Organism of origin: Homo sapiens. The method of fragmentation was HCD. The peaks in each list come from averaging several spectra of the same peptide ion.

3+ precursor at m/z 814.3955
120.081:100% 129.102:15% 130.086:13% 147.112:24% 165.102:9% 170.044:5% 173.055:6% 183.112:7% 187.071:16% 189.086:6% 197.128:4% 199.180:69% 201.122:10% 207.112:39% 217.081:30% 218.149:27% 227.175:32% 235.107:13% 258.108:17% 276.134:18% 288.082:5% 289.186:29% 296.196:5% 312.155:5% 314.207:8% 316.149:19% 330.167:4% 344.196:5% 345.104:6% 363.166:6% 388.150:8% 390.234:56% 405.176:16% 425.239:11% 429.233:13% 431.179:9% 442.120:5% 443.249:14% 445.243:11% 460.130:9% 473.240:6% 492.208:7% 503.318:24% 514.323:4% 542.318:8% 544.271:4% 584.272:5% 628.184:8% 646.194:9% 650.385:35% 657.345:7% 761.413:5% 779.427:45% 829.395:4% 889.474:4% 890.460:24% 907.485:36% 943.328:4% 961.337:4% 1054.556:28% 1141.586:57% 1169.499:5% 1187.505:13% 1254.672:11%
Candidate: LISEVDGDGDGEISFQEFLTAAK
Confidence in the match: very high
Modified residues: none | Calculated mass: 2440.1646 Da | Intensity explained: 91% | Bond coverage: 17 of 22
Peak annotations:
imm(F)	120.081
y_1-H2O+	129.102
y_1-NH3+	130.086
y_1+	147.112
int. DG	173.055
int. GE	187.071
int. SE-CO	189.086
a_2+	199.180
y_2-NH3+	201.122
int. SF-CO	207.112
int. SE	217.081
y_2+	218.149
b_2+	227.175
int. SF	235.107
int. QE	258.108
int. FQ	276.134
int. DGD	288.082
y_3+	289.186
b_3-H2O+	296.196
int. ISE-H2O	312.155
b_3+	314.207
int. SEV	316.149
int. ISE	330.167
int. DGDG	345.104
int. SFQ	363.166
y_4+	390.234
int. FQE	405.176
b_4-H2O+	425.239
int. ISEV	429.233
int. SEVD	431.179
b_4+	443.249
y_8-H2O++	445.243
int. SFQE	492.208
y_5+	503.318
a_5+	514.323
b_5+	542.318
y_6+	650.385
b_6+	657.345
y_7-H2O+	761.413
y_7+	779.427
b_8+	829.395
y_8-H2O+	889.474
y_8-NH3+	890.460
y_8+	907.485
y_9+	1054.556
y_10+	1141.586
b_12-H2O+	1169.499
b_12+	1187.505
y_11+	1254.672